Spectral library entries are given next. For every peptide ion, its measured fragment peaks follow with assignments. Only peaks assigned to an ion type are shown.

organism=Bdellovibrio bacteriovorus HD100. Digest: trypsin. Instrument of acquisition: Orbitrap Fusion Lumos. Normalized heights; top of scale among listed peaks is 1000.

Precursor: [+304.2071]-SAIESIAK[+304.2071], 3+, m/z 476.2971
522.3564 | 1000 (y2)
463.2831 | 664 (b2)
576.3668 | 558 (b3)
451.3195 | 531 (y1)
774.4311 | 428 (b5-H2O)
705.4091 | 379 (b4)
792.4394 | 349 (b5)
392.2463 | 104 (b1)
548.3725 | 70 (a3)
722.4741 | 63 (y4)
635.4406 | 59 (y3)
435.2876 | 56 (a2)
305.2142 | 54 (tag ion)
445.2720 | 53 (b2-H2O)
677.4160 | 48 (a4)
201.1230 | 29 (SI internal)
851.5134 | 11 (y5)
505.3297 | 11 (y2-NH3)
833.5073 | 11 (y5-H2O)
Estimated confidence: confident